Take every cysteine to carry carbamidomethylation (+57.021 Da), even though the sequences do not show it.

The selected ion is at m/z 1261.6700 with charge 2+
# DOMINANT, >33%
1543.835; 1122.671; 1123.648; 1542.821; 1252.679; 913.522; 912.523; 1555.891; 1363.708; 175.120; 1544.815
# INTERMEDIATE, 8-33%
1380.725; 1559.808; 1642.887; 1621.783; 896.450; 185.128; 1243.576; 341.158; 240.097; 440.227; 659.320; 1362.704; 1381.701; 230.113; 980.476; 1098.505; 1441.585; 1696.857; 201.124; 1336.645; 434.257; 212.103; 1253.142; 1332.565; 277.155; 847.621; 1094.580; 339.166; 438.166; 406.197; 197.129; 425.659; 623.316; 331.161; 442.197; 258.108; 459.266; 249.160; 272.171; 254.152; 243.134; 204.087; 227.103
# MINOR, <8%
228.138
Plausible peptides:
- LAQQYYLVYQEPIPTAQLVQ(deam)R [55%]
- LAQQYYLVYQEPIPTAQ(deam)LVQR [35%]
The site of the modification is ambiguous.
Organism: Homo sapiens
Measured neutral mass: 2521.325 Da
Explained peaks, assuming the first: 175.120 (y1); 185.128 (b2); 913.522 (y8); 1123.648 (y10); 1252.679 (y11); 1253.142 (prec-NH3^2+); 1363.708 (y12-NH3); 1380.725 (y12); 1381.701 (b11-H2O); 1543.835 (y13); 1642.887 (y14)

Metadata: organism=Homo sapiens. Experimental condition: material: eutopic endometrial stromal cells; clinical group: control (no endometriosis); method: SILAC spike-in standard, Q Exactive LC-MS/MS. Enzymatic digestion was performed using trypsin. Fragmentation = HCD.